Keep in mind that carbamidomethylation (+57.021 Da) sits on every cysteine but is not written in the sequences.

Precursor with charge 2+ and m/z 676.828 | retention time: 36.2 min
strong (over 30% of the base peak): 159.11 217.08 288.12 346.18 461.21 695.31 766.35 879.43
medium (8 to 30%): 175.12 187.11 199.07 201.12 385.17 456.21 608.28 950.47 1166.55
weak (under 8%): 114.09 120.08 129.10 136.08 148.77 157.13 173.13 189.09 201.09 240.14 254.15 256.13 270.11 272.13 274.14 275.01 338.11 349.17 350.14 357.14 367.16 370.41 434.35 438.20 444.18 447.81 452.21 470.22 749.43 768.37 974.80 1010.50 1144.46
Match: SVSEALASFN[Deamidated]GNR
Confidence in the match: very strong
Modified residues: deamidation on N10 | Bonds covered: 10 of 12 | Species: Homo sapiens | Measured neutral mass: 1351.641 Da | Order not fixed by the main ion series: S1-V2, G11-N12
Peak annotations:
imm F 120.08
a(2) 159.11
y(1) 175.12
b(2) 187.11
internal SE-CO 189.09
internal SE-H2O 199.07
internal EA 201.09
internal SE 217.08
b(3)-H2O 256.13
internal SEA-H2O 270.11
b(3) 274.14
internal SEA 288.12
y(3) 346.18
internal SFN[Deamidated] 350.14
b(4)-H2O 385.17
y(4)-NH3 444.18
b(5)-H2O 456.21
y(4) 461.21
y(5) 608.28
y(6) 695.31
y(7) 766.35
y(8) 879.43
y(9) 950.47
y(11) 1166.55

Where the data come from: Organism of origin: Homo sapiens. Proteins were cut into peptides with trypsin. Fragmentation mode: HCD.